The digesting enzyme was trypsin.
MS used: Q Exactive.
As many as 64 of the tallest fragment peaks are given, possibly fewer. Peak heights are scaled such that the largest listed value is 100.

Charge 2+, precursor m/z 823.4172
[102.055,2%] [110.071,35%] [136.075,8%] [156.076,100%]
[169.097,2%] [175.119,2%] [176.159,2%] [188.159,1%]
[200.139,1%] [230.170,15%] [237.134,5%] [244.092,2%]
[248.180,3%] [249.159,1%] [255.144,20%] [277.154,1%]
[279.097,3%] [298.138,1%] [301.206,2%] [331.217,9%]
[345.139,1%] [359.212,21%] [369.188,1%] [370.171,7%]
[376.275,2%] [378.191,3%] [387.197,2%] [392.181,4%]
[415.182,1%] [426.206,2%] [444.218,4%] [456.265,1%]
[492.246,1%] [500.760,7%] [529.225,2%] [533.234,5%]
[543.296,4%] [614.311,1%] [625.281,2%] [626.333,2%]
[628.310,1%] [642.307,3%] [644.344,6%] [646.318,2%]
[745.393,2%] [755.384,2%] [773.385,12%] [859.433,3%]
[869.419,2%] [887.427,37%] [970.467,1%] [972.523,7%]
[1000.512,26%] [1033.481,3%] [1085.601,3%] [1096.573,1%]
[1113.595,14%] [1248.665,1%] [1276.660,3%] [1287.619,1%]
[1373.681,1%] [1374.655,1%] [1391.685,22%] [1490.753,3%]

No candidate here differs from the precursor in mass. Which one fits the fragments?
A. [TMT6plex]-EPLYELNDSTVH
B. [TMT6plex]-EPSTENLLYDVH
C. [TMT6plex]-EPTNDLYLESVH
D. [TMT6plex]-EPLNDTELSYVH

[TMT6plex]-EPSTENLLYDVH, candidate B. Match counts for b and y ions: 7 for A, 17 for B, 7 for C and 7 for D.

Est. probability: 0.99
Labelled peaks: 156.076 -> y(1); 255.144 -> y(2); 370.171 -> y(3); 533.234 -> y(4); 646.318 -> y(5); 1287.619 -> y(11); 359.212 -> b(1); 456.265 -> b(2); 543.296 -> b(3); 644.344 -> b(4); 773.385 -> b(5); 887.427 -> b(6); 1000.512 -> b(7); 1113.595 -> b(8); 1276.660 -> b(9); 1391.685 -> b(10); 1490.753 -> b(11); 237.134 -> y(2)-H2O; 628.310 -> y(5)-H2O; 626.333 -> b(4)-H2O; 869.419 -> b(6)-H2O; 1096.573 -> b(8)-NH3; 1373.681 -> b(10)-H2O; 1374.655 -> b(10)-NH3; 331.217 -> a(1); 745.393 -> a(5); 859.433 -> a(6); 972.523 -> a(7); 1085.601 -> a(8); 1248.665 -> a(9); 244.092 -> int. EN; 249.159 -> int. LY-CO; 277.154 -> int. LY; 279.097 -> int. YD; 345.139 -> int. TEN; 392.181 -> int. LYD; 415.182 -> int. PSTE; 529.225 -> int. PSTEN; 642.307 -> int. PSTENL; 102.055 -> imm(E); 110.071 -> imm(H); 136.075 -> imm(Y); 230.170 -> tag ion